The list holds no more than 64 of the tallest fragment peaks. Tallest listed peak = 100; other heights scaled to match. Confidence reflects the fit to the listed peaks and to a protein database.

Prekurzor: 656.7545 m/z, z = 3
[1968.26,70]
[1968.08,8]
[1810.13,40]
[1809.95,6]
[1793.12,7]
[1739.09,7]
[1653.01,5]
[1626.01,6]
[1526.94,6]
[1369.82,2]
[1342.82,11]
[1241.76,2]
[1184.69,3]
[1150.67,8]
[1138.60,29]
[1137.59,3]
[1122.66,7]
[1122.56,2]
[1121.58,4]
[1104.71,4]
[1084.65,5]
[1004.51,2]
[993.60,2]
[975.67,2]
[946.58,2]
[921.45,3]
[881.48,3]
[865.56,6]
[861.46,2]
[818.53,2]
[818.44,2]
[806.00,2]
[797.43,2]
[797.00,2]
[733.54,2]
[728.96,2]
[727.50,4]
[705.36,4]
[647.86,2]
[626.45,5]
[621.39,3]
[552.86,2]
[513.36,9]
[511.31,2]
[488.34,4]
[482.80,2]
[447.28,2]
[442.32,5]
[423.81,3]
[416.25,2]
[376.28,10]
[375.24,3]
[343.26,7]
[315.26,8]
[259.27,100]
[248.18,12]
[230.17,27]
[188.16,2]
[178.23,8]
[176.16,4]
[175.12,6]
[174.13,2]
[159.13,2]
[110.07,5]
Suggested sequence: [TMT6plex]-IVALTHEELK[TMT6plex]K[TMT6plex], probability 0.99
Calculated mass: 1967.2388 Da
Precursor mass error: +1.5 ppm
Explained intensity: 40%
Cleavages seen: 10 of 10
Source protein: Methionine aminopeptidase 1 (map, P19994)
Protein positions: 19-29
Matched peaks:
| m/z | ion |
|---|---|
| 110.07 | imm. H |
| 230.17 | tag ion |
| 315.26 | a1 |
| 343.26 | b1 |
| 376.28 | y1 |
| 423.81 | y3++ |
| 442.32 | b2 |
| 488.34 | y4++ |
| 513.36 | b3 |
| 552.86 | y5++ |
| 621.39 | y6++ |
| 626.45 | b4 |
| 727.50 | b5 |
| 733.54 | y2 |
| 797.00 | b10++ |
| 975.67 | y4 |
| 993.60 | b7 |
| 1104.71 | y5 |
| 1122.66 | b8 |
| 1241.76 | y6 |
| 1342.82 | y7 |
| 1526.94 | y9 |
| 1626.01 | y10 |
| 1968.26 | precursor |

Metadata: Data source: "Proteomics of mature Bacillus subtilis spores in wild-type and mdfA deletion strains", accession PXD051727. The sample was taken from Bacillus subtilis PY79. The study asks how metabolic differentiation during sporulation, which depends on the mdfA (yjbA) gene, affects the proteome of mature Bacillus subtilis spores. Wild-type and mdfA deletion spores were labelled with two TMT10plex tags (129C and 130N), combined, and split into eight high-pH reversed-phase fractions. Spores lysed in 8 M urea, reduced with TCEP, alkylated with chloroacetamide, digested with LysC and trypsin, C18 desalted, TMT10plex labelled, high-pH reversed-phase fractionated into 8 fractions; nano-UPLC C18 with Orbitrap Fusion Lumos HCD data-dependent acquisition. Experimental condition: strain: PY79; material: mature spores; extract: high pH reversed-phase peptide fraction; fraction: 6. The sample was digested using trypsin.